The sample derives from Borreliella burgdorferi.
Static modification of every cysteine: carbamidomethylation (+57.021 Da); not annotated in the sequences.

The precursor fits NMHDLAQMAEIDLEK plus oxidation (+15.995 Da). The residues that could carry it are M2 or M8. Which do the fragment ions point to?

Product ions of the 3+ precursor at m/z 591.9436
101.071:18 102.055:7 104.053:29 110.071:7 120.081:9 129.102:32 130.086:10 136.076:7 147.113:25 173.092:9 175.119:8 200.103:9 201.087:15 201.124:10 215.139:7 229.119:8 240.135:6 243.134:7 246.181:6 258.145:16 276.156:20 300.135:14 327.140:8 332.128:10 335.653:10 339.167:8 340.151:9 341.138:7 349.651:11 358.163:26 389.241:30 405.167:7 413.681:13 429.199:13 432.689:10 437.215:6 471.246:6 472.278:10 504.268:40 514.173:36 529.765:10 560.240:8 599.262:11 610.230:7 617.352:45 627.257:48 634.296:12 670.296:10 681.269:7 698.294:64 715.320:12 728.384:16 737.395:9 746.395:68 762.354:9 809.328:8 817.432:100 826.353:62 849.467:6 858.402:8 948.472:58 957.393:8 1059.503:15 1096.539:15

Answer: M2 (NM(ox)HDLAQMAEIDLEK). The evidence from b6 at 698.294, b7 at 826.353 and y8 at 948.472 fits M2 and not M8.

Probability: 99%
Fragment annotation:
* 147.11 = y1
* 276.16 = y2
* 389.24 = y3
* 504.27 = y4
* 617.35 = y5
* 746.40 = y6
* 817.43 = y7
* 948.47 = y8
* 514.17 = b4
* 627.26 = b5
* 698.29 = b6
* 349.65 = b6^2+
* 826.35 = b7
* 413.68 = b7^2+
* 957.39 = b8
* 129.10 = y1-H2O
* 130.09 = y1-NH3
* 258.15 = y2-H2O
* 728.38 = y6-H2O
* 1059.50 = y9-NH3
* 529.77 = y9-H2O^2+
* 610.23 = b5-NH3
* 634.30 = b6-CH4SO
* 681.27 = b6-NH3
* 341.14 = b6-NH3^2+
* 762.35 = b7-CH4SO
* 809.33 = b7-NH3
* 405.17 = b7-NH3^2+
* 599.26 = a5
* 670.30 = a6
* 173.09 = int(AE-CO)
* 200.10 = int(AQ)
* 201.09 = int(AE)
* 201.12 = int(DL-CO)
* 215.14 = int(EI-CO)
* 229.12 = int(DL)
* 243.13 = int(EI)
* 332.13 = int(MAE)
* 340.15 = int(EID-H2O)
* 358.16 = int(EID)
* 429.20 = int(AEID)
* 437.22 = int(HDLA)
* 471.25 = int(EIDL)
* 101.07 = Imm-Q
* 102.06 = Imm-E
* 104.05 = Imm-M
* 110.07 = Imm-H